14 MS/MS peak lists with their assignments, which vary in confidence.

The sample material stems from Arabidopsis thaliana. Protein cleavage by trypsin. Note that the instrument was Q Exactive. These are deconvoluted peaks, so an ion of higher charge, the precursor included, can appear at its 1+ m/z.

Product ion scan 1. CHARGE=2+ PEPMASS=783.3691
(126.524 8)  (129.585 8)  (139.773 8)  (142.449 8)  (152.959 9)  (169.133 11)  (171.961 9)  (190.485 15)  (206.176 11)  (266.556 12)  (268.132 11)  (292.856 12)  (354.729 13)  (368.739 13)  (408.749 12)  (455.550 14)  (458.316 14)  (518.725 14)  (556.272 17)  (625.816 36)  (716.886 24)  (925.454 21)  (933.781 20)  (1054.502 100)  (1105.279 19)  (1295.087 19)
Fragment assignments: 925.454 y(7), 1054.502 y(8), 625.816 y(10)²⁺
Ranked matches: {"EGEPVEDMLFIMR": 0.90}

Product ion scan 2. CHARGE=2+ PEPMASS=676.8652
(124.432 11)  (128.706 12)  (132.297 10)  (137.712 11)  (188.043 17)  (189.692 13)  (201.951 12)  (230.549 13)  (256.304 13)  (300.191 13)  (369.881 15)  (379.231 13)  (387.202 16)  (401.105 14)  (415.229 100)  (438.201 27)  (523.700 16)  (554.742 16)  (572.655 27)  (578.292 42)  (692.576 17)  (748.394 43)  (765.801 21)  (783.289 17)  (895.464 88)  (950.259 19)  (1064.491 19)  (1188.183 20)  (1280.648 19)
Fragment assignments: 415.229 y(4), 578.292 y(5), 748.394 y(7), 895.464 y(8)
Ranked matches: {"IGTSVFAVYPNGK": 0.90}

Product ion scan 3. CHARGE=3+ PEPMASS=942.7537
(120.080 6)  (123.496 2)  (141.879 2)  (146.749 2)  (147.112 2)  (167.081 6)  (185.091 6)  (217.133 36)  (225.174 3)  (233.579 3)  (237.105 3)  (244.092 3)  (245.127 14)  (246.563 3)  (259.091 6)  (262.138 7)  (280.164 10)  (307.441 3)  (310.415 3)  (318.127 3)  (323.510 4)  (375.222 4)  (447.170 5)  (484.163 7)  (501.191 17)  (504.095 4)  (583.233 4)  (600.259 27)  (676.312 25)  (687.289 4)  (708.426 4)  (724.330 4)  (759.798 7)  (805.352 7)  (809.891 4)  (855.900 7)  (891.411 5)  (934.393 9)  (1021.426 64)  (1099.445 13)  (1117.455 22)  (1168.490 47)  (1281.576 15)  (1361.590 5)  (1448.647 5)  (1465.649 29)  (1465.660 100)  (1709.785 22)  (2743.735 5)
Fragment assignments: 147.112 y(1), 262.138 y(2), 375.222 y(3), 676.312 y(6), 805.352 y(7), 934.393 y(8), 1021.426 y(9), 1168.490 y(10), 1281.576 y(11), 1465.660 y(13), 1709.785 y(15), 244.092 b(2), 501.191 b(4), 600.259 b(5), 687.289 b(6), 1117.455 b(10), 724.330 y(13)-H2O²⁺, 484.163 b(4)-NH3, 583.233 b(5)-NH3, 1099.445 b(10)-H2O, 167.081 int. PS-H2O, 185.091 int. PS, 217.133 int. PF-CO, 245.127 int. PF, 259.091 int. EE, 318.127 int. STE, 447.170 int. STEE, 120.080 imm. F
Ranked matches: {"QDQEVSTEEAPFPSLFSEEGEDLDK": 0.99}

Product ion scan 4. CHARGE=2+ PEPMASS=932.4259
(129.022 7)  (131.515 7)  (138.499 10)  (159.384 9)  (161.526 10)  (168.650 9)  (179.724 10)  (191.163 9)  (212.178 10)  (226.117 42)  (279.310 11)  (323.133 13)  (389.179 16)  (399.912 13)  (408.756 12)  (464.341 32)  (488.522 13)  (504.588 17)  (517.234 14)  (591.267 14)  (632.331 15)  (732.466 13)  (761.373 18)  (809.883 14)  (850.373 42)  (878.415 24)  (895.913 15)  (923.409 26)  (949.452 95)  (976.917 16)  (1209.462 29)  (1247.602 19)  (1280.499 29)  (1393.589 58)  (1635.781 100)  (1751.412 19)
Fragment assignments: 850.373 y(8), 1209.462 y(11), 1280.499 y(12), 1393.589 y(13), 923.409 parent-H2O²⁺
Ranked matches: {"QAASLLADEDPDETSSSK": 0.60}

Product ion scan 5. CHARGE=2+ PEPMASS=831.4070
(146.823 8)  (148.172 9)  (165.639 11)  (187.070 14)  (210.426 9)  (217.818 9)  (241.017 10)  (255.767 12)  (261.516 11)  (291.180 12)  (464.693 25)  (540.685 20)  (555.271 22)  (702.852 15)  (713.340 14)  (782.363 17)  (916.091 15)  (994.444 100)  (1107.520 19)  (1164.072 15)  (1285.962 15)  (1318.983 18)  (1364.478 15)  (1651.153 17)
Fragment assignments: 994.444 y(11), 1107.520 y(12), 702.852 y(15)²⁺, 187.070 b(2), 555.271 b(6)
Ranked matches: {"EGAPSLISSGTGNSSAAR": 0.60}

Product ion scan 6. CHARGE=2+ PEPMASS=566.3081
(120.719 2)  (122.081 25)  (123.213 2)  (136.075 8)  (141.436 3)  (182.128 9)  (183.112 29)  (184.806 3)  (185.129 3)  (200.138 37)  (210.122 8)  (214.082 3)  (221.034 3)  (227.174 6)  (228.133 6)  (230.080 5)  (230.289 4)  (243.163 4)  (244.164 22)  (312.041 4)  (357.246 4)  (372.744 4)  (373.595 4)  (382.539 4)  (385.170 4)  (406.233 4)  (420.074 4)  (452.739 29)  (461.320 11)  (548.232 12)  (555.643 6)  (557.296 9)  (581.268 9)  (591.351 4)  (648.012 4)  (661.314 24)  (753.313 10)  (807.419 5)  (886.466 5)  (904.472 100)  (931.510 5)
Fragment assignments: 244.164 y(2), 357.246 y(3), 591.351 y(5), 807.419 y(7), 904.472 y(8), 452.739 y(8)²⁺, 228.133 b(2), 886.466 y(8)-H2O, 210.122 b(2)-H2O, 200.138 a(2), 557.296 parent-H2O²⁺, 385.170 int. PTDA, 548.232 int. PTDAY, 661.314 int. PTDAYL, 136.075 imm. Y
Ranked matches: {"QVPTDAYLPK": 0.98}

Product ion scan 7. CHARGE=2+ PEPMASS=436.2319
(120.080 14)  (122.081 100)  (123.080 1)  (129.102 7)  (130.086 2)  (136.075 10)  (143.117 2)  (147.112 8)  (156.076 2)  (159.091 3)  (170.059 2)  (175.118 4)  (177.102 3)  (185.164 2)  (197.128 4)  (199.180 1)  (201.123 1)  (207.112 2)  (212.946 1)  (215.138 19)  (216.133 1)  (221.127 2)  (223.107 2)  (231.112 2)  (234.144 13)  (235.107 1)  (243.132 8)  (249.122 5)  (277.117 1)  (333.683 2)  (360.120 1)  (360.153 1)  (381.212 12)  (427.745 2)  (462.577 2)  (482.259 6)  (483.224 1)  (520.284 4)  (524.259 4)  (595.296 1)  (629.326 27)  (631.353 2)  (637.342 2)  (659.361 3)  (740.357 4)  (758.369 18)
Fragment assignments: 147.112 y(1), 234.144 y(2), 381.212 y(3), 482.259 y(4), 629.326 y(5), 758.369 y(6), 243.132 b(2), 129.102 y(1)-H2O, 130.086 y(1)-NH3, 216.133 y(2)-H2O, 740.357 y(6)-H2O, 215.138 a(2), 207.112 int. FS-CO, 221.127 int. FT-CO, 231.112 int. FT-H2O, 235.107 int. FS, 249.122 int. FT, 277.117 int. EF, 483.224 int. FTFS, 120.080 imm. F
Ranked matches: {"IEFTFSK": 0.99}

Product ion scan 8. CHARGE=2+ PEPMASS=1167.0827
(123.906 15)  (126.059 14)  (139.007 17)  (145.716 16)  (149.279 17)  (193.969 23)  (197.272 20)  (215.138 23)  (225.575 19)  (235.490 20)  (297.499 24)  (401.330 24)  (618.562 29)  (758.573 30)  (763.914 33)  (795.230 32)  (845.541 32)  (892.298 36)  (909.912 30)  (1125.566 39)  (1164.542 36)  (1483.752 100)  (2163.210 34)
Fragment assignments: 1125.566 y(10), 1483.752 y(14), 215.138 b(2)
Ranked matches: {"TLFMDEISTGLDSSTTFQIVK": 0.60}

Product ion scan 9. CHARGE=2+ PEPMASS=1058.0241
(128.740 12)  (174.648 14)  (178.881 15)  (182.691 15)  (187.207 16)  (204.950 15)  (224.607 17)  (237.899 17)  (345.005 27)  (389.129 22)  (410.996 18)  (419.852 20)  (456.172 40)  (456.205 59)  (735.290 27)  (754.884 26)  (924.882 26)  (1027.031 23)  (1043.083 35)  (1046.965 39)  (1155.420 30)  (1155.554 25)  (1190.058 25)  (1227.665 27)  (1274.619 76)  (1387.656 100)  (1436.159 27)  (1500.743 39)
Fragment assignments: 1387.656 y(14), 1500.743 y(15), 389.129 b(4)
Ranked matches: {"SEGDLLLNGAFFTYSGAGPAK": 0.60}

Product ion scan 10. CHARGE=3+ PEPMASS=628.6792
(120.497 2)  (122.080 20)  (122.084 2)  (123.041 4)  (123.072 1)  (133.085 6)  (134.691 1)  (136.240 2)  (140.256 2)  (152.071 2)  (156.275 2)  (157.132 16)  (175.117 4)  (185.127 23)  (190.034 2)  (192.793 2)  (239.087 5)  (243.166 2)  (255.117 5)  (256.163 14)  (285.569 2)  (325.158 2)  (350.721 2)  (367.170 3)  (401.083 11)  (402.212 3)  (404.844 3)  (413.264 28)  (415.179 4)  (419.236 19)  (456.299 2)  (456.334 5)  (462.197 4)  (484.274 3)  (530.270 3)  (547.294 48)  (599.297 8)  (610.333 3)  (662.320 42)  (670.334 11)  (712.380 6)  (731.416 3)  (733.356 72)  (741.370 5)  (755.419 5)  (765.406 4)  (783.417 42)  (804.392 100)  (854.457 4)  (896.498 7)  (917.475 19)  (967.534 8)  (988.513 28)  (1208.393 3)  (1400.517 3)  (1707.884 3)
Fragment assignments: 175.117 y(1), 419.236 y(3), 547.294 y(4), 662.320 y(5), 733.356 y(6), 804.392 y(7), 917.475 y(8), 988.513 y(9), 185.127 b(2), 256.163 b(3), 670.334 b(7), 783.417 b(8), 896.498 b(9), 967.534 b(10), 402.212 y(3)-NH3, 530.270 y(4)-NH3, 765.406 b(8)-H2O, 157.132 a(2), 755.419 a(8), 415.179 int. IGED
Ranked matches: {"LAAIGEDLLAIAADQPFR": 0.99}

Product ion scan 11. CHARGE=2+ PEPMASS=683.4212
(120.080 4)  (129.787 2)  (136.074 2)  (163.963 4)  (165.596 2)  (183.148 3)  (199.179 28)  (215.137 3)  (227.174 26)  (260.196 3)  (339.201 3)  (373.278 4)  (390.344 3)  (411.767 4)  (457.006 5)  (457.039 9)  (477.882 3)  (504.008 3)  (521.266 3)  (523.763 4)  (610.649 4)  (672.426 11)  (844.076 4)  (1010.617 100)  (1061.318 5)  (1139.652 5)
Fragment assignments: 260.196 y(2), 373.278 y(3), 672.426 y(6), 1010.617 y(9), 1139.652 y(10), 227.174 b(2), 199.179 a(2), 339.201 int. PLQ
Ranked matches: {"ILEPLQAVEILK": 0.90}

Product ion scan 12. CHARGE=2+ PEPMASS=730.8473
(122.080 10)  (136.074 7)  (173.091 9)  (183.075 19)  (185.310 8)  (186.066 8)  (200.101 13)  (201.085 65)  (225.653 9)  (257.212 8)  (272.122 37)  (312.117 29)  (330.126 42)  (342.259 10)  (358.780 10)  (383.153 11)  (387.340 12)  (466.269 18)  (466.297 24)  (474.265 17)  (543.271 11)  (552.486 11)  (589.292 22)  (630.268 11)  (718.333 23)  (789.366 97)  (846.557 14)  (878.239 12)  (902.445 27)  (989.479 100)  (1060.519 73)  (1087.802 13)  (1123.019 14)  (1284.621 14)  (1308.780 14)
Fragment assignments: 474.265 y(4), 589.292 y(5), 718.333 y(6), 789.366 y(7), 902.445 y(8), 989.479 y(9), 1060.519 y(10), 201.085 b(2), 330.126 b(3), 183.075 b(2)-H2O, 312.117 b(3)-H2O, 383.153 b(4)-H2O, 173.091 a(2), 200.101 int. AQ, 272.122 int. AEA
Ranked matches: {"EAEAASLAEDAQQK": 0.99}

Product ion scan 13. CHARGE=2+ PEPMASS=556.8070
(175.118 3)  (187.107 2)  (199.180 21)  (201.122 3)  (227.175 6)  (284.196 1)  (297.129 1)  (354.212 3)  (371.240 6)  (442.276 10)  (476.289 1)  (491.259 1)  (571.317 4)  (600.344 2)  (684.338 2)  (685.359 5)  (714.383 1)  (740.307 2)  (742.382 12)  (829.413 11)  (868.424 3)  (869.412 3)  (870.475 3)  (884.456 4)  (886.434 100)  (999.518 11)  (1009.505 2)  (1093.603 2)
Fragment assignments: 175.118 y(1), 371.240 y(3), 442.276 y(4), 571.317 y(5), 685.359 y(6), 829.413 y(8), 886.434 y(9), 999.518 y(10), 227.175 b(2), 284.196 b(3), 354.212 y(3)-NH3, 868.424 y(9)-H2O, 869.412 y(9)-NH3, 491.259 y(10)-H2O²⁺, 199.180 a(2)
Ranked matches: {"LLGSGNEAPVR": 0.99}

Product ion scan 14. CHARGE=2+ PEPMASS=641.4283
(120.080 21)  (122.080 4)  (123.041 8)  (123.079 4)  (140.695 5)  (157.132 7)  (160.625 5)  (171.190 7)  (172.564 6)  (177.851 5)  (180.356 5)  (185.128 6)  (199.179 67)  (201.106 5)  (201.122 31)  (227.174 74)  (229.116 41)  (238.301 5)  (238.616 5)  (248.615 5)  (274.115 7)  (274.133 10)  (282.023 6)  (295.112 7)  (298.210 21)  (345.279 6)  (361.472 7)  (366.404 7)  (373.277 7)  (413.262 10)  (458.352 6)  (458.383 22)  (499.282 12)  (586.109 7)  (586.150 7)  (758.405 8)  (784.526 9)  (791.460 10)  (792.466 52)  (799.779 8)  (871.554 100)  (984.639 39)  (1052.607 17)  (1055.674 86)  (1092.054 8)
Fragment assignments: 373.277 y(3), 784.526 y(7), 871.554 y(8), 984.639 y(9), 1055.674 y(10), 227.174 b(2), 298.210 b(3), 199.179 a(2), 157.132 int. LA-CO, 185.128 int. LA, 201.122 int. IS
Ranked matches: {"ILAISALNILLK": 0.90}